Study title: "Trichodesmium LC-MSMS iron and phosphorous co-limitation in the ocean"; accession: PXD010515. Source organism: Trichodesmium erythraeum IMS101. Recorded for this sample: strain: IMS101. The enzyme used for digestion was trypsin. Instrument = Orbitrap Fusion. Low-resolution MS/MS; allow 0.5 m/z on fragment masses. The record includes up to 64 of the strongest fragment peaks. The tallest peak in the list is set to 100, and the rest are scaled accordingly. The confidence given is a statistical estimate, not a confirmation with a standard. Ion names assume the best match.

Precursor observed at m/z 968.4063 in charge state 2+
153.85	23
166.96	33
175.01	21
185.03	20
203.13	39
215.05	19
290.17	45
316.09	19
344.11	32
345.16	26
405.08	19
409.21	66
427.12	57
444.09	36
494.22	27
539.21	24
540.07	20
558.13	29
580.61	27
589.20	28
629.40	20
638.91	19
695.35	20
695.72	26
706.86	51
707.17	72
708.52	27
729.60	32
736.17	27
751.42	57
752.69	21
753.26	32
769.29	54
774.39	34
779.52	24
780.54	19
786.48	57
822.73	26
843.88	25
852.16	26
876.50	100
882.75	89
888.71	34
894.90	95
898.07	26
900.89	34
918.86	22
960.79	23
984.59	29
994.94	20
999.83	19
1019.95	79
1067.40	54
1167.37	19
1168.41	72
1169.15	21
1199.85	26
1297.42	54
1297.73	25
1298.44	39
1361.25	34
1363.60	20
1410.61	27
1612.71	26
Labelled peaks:
y1	175.01
y2	290.17
y3	405.08
y6	769.29
y11	1361.25
b10	1167.37
y13-H2O++	779.52
b3-NH3	344.11
b4-H2O	444.09
b5-NH3	558.13
What it could be:
1. QMTTIETSQM(+15.99)SNYDDR, 0.90
Elemental formula: C76H122N22O33S2
Calculated mass: 1934.7986 Da
Cleavages seen: 5 of 15
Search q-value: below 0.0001
Species: Trichodesmium erythraeum
Neutral mass: 1934.798 Da
Residues the ladder does not order: Q1-I5, E6-M10, S11-Y13